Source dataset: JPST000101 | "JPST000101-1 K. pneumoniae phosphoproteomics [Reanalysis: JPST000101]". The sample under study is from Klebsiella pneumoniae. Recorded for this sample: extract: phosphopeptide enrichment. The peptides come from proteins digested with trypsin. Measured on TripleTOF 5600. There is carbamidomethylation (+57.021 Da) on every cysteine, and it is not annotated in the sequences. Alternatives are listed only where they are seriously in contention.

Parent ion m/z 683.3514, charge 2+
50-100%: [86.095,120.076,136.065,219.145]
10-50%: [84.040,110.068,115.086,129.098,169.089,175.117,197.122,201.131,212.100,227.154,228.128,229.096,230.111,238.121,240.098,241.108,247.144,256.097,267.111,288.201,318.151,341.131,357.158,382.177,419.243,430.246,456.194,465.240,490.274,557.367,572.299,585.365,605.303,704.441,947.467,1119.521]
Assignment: FVTAGLGDDAMLR
Confidence: almost certain, 99%
PTMs: none | Formula: C59H96N16O19S | Calculated mass: 1364.6758 Da | Precursor mass error: +9.1 ppm | Share of listed intensity explained: 33% | Source protein: Ecotin (eco, A6TBS4) | Location: 101-113 | Precursor neutral mass: 1364.688 Da | Residues the ladder does not order: F1-V2, T3-A4, G5-D8
Ion assignments: 86.095 [immonium L/I] | 175.117 [y1] | 212.100 [TAG-H2O internal] | 219.145 [a2] | 230.111 [TAG internal] | 247.144 [b2] | 288.201 [y2] | 419.243 [y3] | 490.274 [y4] | 605.303 [y5] | 947.467 [y9] | 1119.521 [y11]